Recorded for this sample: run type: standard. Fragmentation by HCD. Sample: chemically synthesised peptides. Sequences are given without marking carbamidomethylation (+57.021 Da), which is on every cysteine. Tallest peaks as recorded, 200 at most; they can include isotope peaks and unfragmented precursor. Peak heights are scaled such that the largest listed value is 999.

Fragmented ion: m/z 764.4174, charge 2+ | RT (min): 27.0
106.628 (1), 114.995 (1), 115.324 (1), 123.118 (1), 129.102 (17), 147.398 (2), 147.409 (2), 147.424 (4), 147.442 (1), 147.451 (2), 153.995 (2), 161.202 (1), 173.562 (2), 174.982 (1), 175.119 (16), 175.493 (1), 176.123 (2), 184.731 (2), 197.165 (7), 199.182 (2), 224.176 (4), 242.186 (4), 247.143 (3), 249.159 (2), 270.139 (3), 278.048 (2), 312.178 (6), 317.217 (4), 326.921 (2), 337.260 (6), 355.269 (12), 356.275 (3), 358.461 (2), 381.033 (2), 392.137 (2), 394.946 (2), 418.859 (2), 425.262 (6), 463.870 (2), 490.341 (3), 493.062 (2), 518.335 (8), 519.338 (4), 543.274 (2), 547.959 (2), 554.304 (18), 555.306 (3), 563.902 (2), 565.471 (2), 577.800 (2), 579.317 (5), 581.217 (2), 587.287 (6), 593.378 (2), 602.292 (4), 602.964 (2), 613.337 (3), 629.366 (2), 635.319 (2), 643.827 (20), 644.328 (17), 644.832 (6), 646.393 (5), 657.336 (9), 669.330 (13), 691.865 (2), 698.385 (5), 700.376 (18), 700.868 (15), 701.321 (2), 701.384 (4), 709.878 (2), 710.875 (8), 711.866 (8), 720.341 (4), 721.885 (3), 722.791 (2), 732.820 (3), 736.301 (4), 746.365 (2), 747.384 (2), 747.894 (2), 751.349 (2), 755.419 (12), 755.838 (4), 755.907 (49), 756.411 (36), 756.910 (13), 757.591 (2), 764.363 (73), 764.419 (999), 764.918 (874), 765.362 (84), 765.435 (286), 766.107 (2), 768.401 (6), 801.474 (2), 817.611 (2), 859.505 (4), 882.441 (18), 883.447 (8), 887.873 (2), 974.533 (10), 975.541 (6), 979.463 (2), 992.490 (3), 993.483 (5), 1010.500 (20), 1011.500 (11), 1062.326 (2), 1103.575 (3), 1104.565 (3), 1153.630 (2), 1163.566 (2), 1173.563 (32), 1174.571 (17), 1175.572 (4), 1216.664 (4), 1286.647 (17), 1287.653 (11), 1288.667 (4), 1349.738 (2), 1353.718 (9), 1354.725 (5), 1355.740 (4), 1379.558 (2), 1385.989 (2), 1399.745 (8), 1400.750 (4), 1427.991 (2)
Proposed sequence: KLLYQNVDELHR
Confidence: 0.99
Formula: C68H110N20O20
Theoretical neutral mass: 1526.8205 Da
Precursor error: -0.2 ppm
Matched intensity: 78%
Residues the ladder does not order: none
Explained peaks: y1 at 175.119, y1 iso1 at 176.123, b2-H2O at 224.176, b2 at 242.186, y2 at 312.178, b3-H2O at 337.260, b3 at 355.269, b3 iso1 at 356.275, y3 at 425.262, a4 at 490.341, b4 at 518.335, b4 iso1 at 519.338, y4 at 554.304, y4 iso1 at 555.306, y9²⁺ at 587.287, b5-NH3 at 629.366, y10-NH3²⁺ at 635.319, y10²⁺ at 643.827, y10²⁺ iso1 at 644.328, y10²⁺ iso2 at 644.832, b5 at 646.393, y5 at 669.330, y11-NH3²⁺ at 691.865, y11²⁺ at 700.376, precursor-H2O²⁺ at 755.419, precursor-NH3²⁺ at 755.907, precursor-NH3²⁺ iso1 at 756.411, precursor-NH3²⁺ iso2 at 756.910, precursor²⁺ at 764.419, precursor²⁺ iso1 at 764.918, y6 at 768.401, b7 at 859.505, y7 at 882.441, y7 iso1 at 883.447, b8 at 974.533, b8 iso1 at 975.541, y8-H2O at 992.490, y8-NH3 at 993.483, y8 at 1010.500, y8 iso1 at 1011.500, b9 at 1103.575, y9 at 1173.563, y9 iso1 at 1174.571, y9 iso2 at 1175.572, b10 at 1216.664, y10 at 1286.647, y10 iso1 at 1287.653, y10 iso2 at 1288.667, b11 at 1353.718, b11 iso1 at 1354.725, b11 iso2 at 1355.740, y11 at 1399.745, y11 iso1 at 1400.750